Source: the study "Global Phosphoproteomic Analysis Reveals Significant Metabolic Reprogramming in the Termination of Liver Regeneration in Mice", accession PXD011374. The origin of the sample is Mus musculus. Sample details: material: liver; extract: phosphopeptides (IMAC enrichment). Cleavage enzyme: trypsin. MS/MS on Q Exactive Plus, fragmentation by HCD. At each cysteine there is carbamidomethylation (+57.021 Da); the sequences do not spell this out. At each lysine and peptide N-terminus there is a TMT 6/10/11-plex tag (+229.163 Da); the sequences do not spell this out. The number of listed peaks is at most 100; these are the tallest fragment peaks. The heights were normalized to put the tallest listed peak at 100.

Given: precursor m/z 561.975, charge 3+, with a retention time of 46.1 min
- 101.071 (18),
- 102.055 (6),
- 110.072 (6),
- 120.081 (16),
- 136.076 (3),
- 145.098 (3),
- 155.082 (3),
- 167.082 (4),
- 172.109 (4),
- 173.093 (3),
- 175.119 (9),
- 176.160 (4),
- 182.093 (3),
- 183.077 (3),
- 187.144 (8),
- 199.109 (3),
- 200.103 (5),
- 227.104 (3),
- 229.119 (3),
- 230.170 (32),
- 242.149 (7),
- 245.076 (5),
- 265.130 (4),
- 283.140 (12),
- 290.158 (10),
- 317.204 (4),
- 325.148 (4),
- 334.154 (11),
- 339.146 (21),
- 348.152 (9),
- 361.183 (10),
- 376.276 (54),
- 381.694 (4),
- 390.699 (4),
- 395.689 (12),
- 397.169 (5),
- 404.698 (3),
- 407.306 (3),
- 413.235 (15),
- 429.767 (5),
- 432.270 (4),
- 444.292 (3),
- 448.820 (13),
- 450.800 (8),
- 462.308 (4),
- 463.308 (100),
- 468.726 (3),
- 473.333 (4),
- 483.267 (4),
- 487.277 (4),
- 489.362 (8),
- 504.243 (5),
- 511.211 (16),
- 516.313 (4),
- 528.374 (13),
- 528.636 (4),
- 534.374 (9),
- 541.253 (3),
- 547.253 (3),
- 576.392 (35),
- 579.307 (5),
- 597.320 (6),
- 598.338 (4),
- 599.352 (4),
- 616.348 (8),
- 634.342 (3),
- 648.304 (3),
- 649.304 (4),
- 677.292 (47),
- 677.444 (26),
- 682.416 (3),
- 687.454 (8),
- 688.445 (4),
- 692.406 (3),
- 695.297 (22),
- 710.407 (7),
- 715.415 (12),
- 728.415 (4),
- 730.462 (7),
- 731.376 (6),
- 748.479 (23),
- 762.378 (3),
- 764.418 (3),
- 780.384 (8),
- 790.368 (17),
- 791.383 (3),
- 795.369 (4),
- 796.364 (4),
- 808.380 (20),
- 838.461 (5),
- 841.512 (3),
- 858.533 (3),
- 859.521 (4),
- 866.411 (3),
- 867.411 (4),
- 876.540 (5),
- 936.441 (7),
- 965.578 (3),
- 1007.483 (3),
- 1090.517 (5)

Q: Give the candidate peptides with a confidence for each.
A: S[+79.9663]NPSIQATLSK - 0.99

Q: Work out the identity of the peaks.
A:
mz,ion
463.308,y2
376.276,y1
677.292,b4-H2O
576.392,y3
230.170,whole tag
677.444,y4
748.479,y5
695.297,b4
808.380,b5
101.071,imm. Q
790.368,b5-H2O
511.211,b2
413.235,b2-H3PO4
780.384,a5
710.407,b5-H3PO4
242.149,int. IQ
730.462,y5-H2O
936.441,b6
597.320,b4-H3PO4
1090.517,b8-H2O
397.169,b1
876.540,y6
429.767,y6-H2O²⁺
838.461,b6-H3PO4
200.103,int. QA
172.109,int. QA-CO
155.082,int. AT-H2O
145.098,int. AT-CO
858.533,y6-H2O
1007.483,b7
173.093,int. AT

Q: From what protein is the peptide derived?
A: CREB-regulated transcription coactivator 3 (Crtc3, Q91X84), residues 329 to 339.

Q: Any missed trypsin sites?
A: It has none.